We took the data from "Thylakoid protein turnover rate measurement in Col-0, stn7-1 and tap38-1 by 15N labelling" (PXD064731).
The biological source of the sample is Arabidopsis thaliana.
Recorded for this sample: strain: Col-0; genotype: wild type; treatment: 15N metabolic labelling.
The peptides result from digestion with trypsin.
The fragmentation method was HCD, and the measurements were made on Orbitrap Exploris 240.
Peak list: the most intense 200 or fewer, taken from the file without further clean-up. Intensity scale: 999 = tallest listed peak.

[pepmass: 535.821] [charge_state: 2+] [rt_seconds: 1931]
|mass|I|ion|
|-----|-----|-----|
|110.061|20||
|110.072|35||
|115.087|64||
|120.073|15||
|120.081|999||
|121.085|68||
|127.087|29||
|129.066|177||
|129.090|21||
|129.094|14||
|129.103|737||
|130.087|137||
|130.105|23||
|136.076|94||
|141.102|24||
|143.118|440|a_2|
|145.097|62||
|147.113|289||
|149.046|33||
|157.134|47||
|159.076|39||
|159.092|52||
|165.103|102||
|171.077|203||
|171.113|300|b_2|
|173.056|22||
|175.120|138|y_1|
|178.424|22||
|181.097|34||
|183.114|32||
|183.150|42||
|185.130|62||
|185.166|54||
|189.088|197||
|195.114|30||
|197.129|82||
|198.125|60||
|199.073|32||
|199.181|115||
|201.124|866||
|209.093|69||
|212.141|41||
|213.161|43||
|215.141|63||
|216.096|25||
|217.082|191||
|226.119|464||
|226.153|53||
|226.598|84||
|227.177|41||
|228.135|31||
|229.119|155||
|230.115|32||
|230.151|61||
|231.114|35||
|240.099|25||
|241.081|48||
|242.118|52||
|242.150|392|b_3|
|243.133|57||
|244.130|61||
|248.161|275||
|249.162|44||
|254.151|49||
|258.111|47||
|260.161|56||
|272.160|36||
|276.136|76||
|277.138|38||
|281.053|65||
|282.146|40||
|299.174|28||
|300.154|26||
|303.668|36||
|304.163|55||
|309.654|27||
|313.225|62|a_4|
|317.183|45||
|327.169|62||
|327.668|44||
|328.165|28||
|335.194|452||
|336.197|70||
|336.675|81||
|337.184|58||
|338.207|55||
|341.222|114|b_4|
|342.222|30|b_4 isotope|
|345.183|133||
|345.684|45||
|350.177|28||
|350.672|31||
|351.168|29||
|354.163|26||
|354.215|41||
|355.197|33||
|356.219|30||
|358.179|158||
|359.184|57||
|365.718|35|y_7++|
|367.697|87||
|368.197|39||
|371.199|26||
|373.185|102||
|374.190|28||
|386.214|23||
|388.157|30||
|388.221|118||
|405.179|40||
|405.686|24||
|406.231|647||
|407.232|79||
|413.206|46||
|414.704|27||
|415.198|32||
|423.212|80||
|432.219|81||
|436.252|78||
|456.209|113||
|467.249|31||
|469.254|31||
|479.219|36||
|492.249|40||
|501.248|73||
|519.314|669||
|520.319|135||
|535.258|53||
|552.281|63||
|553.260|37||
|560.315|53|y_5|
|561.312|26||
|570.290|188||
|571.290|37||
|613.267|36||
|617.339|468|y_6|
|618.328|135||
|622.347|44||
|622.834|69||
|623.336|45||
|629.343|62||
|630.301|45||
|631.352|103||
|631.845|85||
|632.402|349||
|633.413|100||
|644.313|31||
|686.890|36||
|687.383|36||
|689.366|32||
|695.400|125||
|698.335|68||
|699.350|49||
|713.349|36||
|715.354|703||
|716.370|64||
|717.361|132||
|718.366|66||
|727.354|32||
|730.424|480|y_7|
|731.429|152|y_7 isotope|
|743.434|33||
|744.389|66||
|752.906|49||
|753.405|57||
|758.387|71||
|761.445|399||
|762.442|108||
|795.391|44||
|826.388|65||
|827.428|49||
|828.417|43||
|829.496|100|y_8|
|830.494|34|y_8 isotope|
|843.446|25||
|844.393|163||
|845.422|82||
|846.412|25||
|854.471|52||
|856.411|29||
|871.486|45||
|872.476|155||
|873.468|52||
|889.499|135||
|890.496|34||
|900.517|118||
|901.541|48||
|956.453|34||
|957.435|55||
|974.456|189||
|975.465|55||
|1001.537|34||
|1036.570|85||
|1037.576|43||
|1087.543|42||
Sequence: GIAVIGGNTIR
P(correct): 0.99
Explained intensity: 14%; Bonds covered: 6 of 10; Precursor neutral mass: 1069.627 Da; Order not shown by the fragments: G1-I2, G7-I10
Likely also present: TNKPQFQEIIASTK [z=3] - y_1 at 147.113 | y_2 at 248.161 | y_3 at 335.194 | y_4 at 406.231 | y_5 at 519.314 | y_6 at 632.402 | b_6 at 716.370 | y_7 at 761.445 | y_8 at 889.499 | y_9 at 1036.570